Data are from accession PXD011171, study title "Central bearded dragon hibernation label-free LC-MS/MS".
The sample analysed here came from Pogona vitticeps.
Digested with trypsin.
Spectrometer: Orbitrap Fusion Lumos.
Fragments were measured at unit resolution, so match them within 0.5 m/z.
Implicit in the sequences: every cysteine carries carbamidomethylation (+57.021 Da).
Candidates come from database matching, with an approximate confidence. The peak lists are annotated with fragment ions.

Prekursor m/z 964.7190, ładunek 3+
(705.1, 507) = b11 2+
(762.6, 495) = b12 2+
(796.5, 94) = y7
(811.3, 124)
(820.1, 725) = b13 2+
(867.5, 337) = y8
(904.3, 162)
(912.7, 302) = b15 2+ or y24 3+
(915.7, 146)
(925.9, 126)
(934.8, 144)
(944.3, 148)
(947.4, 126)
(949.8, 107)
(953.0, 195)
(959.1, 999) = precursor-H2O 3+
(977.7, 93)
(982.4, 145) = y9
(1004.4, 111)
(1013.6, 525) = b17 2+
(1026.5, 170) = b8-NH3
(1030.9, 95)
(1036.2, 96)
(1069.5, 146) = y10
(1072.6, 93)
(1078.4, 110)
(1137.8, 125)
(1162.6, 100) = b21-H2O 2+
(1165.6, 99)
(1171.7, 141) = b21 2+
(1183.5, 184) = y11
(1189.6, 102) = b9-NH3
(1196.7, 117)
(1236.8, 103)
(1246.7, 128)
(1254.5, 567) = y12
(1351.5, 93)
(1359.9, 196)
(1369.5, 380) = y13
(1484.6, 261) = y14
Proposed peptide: RRYESYGMYSDDDANSDASSACSER [high]
Modifications: only the fixed ones
Elemental formula: C114H170N36O49S2
Theoretical neutral mass: 2891.1359 Da
Mass error: -0.2 ppm
Bonds covered: 9 of 24
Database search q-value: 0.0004
Protein match: CLIP-associating protein 2 isoform X1 (CLASP2, A0ABM5GQP6)
Residues: 851-875
Measured neutral mass: 2891.135 Da
Stretches of unproven order: R1-D11, S19-A21, C22-R25